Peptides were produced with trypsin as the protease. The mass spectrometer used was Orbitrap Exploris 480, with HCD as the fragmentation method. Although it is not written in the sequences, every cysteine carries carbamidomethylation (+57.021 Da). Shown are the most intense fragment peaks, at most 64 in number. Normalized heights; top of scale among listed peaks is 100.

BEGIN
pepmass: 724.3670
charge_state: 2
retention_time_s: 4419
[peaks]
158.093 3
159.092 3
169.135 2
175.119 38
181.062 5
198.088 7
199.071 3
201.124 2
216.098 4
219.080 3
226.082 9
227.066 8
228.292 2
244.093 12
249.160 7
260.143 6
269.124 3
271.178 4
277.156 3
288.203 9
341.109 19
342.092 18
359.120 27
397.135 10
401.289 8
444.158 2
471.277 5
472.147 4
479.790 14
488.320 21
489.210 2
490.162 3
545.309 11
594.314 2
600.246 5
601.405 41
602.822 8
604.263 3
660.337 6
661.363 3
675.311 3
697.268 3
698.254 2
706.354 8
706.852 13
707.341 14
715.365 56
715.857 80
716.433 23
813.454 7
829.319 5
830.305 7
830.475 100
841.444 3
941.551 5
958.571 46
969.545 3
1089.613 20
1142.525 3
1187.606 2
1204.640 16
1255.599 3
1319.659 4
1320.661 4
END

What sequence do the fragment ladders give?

Precursor (2+) at m/z 724.3670: neutral mass 1446.719 Da.

y series, read from the C-terminus, starting from water plus a proton (19.018):
y1 175.119: +156.101 = R
y2 288.203: +113.084 = L/I
y3 401.289: +113.086 = L/I
y4 488.320: +87.031 = S
y5 601.405: +113.085 = L/I
y6 716.433: +115.028 = D
y7 830.475: +114.042 = N
y8 958.571: +128.096 = K
y9 1089.613: +131.042 = M
y10 1204.640: +115.027 = D
y11 1319.659: +115.019 = D
The last y ion falls 128.07 short of MH+, which corresponds to Q

b series (read from the N-terminus; start 1.007, a proton):
b2 244.093: +243.086 = possibly D + Q, or E + N, or G + W (order not shown)
b3 359.120: +115.027 = D
b4 490.162: +131.042 = M

Match: QDDMKNDLSLLR, calculated mass 1446.714 Da. Telling L from I takes more than these masses.

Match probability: 0.99
Annotation: 830.475 (y7), 715.857 (precursor-NH3^2+), 715.365 (precursor-H2O^2+), 958.571 (y8), 601.405 (y5), 175.119 (y1), 359.120 (b3), 716.433 (y6), 488.320 (y4), 1089.613 (y9), 341.109 (b3-H2O), 342.092 (b3-NH3), 1204.640 (y10), 479.790 (y8^2+), 244.093 (b2), 545.309 (y9^2+), 226.082 (b2-H2O), 288.203 (y2), 602.822 (y10^2+), 227.066 (b2-NH3), 401.289 (y3), 830.305 (b7-NH3), 813.454 (y7-NH3), 260.143 (internal-MK), 660.337 (y11^2+), 600.246 (b5-H2O), 829.319 (b7-H2O), 941.551 (y8-NH3), 471.277 (y8-NH3^2+), 216.098 (a2), 472.147 (b4-H2O), 1320.661 (y11 13C), 271.178 (y2-NH3), 1319.659 (y11), 490.162 (b4), 1142.525 (b10-H2O), 158.093 (y1-NH3), 1255.599 (b11-H2O), 1187.606 (y10-NH3), 594.314 (y10-NH3^2+), 201.124 (internal-LS), 489.210 (internal-DMKN)